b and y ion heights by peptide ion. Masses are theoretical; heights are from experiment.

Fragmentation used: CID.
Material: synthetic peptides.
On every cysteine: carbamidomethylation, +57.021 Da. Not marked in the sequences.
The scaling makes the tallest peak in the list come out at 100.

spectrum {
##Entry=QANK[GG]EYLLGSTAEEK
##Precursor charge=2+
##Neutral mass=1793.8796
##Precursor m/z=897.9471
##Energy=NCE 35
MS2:
276.16 = 3 y2+, 405.20 = 4 y3+, 476.24 = 6 y4+, 537.78 = 2 b8++, 556.28 = 2 b4+
577.28 = 10 y5+, 609.81 = 1 b10++, 620.31 = 1 y11++, 660.33 = 1 b11++, 664.31 = 14 y6+
685.33 = 4 b5+, 721.34 = 100 y7+, 741.38 = 8 y12++, 760.37 = 2 b13++, 798.40 = 17 y13++
824.89 = 5 b14++, 834.42 = 49 y8+, 848.39 = 5 b6+, 947.50 = 28 y9+, 961.47 = 5 b7+
1074.56 = 11 b8+, 1110.57 = 31 y10+, 1131.58 = 2 b9+, 1218.61 = 1 b10+, 1239.61 = 17 y11+
1319.66 = 2 b11+, 1481.75 = 1 y12+, 1519.74 = 2 b13+, 1595.79 = 1 y13+, 1648.78 = 2 b14+
}

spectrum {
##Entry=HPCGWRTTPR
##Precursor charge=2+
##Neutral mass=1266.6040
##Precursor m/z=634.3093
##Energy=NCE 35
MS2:
235.12 = 31 b2+, 272.17 = 7 y2+, 373.22 = 2 y3+, 395.15 = 2 b3+, 408.73 = 2 y6++
437.24 = 4 y7++, 452.17 = 2 b4+, 474.27 = 7 y4+, 498.73 = 9 b8++, 517.25 = 38 y8++
547.25 = 20 b9++, 565.78 = 100 y9++, 794.35 = 5 b6+, 816.45 = 2 y6+, 873.47 = 13 y7+
895.40 = 4 b7+, 996.45 = 5 b8+, 1033.50 = 11 y8+, 1093.50 = 5 b9+, 1130.55 = 5 y9+
}

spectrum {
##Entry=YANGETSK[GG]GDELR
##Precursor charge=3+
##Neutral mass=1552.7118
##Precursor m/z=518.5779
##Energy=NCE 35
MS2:
175.12 = 2 y1+, 235.11 = 12 b2+, 288.20 = 6 y2+, 295.15 = 2 y5++, 349.15 = 2 b3+
406.17 = 1 b4+, 416.22 = 9 y6++, 417.25 = 6 y3+, 459.74 = 7 y7++, 483.22 = 4 b8++
510.26 = 11 y8++, 511.73 = 1 b9++, 532.27 = 5 y4+, 535.21 = 2 b5+, 569.24 = 3 b10++
574.78 = 2 y9++, 589.29 = 24 y5+, 603.29 = 15 y10++, 633.77 = 4 b11++, 636.26 = 2 b6+
660.31 = 100 y11++, 690.31 = 1 b12++, 695.83 = 23 y12++, 831.43 = 1 y6+, 918.46 = 1 y7+
1019.51 = 1 y8+
}

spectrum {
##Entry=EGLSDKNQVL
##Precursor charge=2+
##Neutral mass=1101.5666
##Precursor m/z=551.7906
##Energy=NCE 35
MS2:
187.07 = 3 b2+, 231.17 = 5 y2+, 300.16 = 3 b3+, 315.66 = 2 b6++, 359.23 = 3 y3+
372.68 = 2 b7++, 387.19 = 3 b4+, 402.22 = 1 y7++, 436.71 = 17 b8++, 458.76 = 11 y8++
473.27 = 13 y4+, 486.24 = 100 b9++, 487.27 = 21 y9++, 502.21 = 2 b5+, 601.37 = 3 y5+
630.31 = 2 b6+, 716.39 = 3 y6+, 744.35 = 2 b7+, 803.43 = 5 y7+, 872.41 = 8 b8+
971.48 = 5 b9+
}

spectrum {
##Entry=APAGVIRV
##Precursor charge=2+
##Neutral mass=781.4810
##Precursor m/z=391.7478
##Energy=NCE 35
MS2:
169.10 = 14 b2+, 240.13 = 7 b3+, 243.67 = 2 y4++, 274.19 = 4 y2+, 297.16 = 6 b4+
307.70 = 4 y6++, 333.21 = 13 b7++, 356.23 = 100 y7++, 387.27 = 10 y3+, 486.34 = 6 y4+
509.31 = 2 b6+, 543.36 = 25 y5+, 614.40 = 42 y6+, 665.41 = 2 b7+, 711.45 = 2 y7+
}

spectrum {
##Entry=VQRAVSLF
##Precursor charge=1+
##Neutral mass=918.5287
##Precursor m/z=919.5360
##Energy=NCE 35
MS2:
384.24 = 23 b3+, 455.27 = 10 b4+, 465.27 = 1 y4+, 536.31 = 4 y5+, 554.34 = 13 b5+
641.37 = 19 b6+, 692.41 = 21 y6+, 754.46 = 100 b7+, 820.47 = 5 y7+
}

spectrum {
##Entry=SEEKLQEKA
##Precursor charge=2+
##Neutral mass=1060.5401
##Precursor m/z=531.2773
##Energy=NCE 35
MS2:
217.08 = 27 b2+, 218.15 = 14 y2+, 346.12 = 17 b3+, 347.19 = 19 y3+, 358.72 = 4 y6++
423.24 = 100 y7++, 474.22 = 15 b4+, 475.25 = 13 y4+, 487.76 = 40 y8++, 587.30 = 28 b5+
588.34 = 60 y5+, 715.36 = 29 b6+, 716.43 = 37 y6+, 844.40 = 76 b7+, 845.47 = 60 y7+
972.50 = 3 b8+
}

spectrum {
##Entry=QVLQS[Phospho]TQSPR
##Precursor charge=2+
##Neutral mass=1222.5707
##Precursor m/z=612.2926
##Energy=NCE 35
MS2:
175.12 = 1 y1+, 228.13 = 16 b2+, 272.17 = 35 y2+, 341.22 = 23 b3+, 359.20 = 2 y3+
442.19 = 24 y7++, 469.28 = 16 b4+, 487.26 = 3 y4+, 498.73 = 34 y8++, 548.26 = 9 y9++
588.31 = 7 y5+, 737.32 = 4 b6+, 755.31 = 100 y6+, 865.38 = 5 b7+, 883.37 = 7 y7+
952.41 = 2 b8+, 996.45 = 39 y8+, 1049.47 = 2 b9+
}